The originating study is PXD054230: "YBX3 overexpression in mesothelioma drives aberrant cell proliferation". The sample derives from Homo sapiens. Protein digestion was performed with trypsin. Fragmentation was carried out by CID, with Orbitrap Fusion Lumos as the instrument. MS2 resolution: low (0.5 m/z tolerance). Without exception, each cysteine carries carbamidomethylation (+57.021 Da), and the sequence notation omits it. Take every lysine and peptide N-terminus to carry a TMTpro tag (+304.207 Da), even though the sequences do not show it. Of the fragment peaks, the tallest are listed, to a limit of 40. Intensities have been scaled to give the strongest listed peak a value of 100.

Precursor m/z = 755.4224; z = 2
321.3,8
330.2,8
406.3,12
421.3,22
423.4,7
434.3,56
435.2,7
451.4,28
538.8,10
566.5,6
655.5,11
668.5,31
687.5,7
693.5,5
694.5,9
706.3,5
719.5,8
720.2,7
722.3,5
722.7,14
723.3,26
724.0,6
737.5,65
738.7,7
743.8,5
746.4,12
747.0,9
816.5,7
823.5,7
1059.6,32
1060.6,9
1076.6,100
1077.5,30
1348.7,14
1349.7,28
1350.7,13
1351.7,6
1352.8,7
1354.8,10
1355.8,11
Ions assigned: y1 (451.4) | y2 (566.5) | y3 (694.5) | y4 (823.5) | y7 (1076.6) | y7++ (538.8) | b1 (434.3) | b4 (687.5) | b5 (816.5) | b7 (1059.6) | a1 (406.3) | parent-H2O++ (746.4) | b1 isotope (435.2) | b7 isotope (1060.6) | y7 isotope (1077.5)
Putative peptide: EPGVEQDK
Est. probability: 99%
Modified residues: only the fixed ones | Chemical formula: C53[13C]14H110N12[15N]4O22 | Mass error: -1.9 ppm | Backbone bonds with an ion: 5 of 7 | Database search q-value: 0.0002 | Organism: Homo sapiens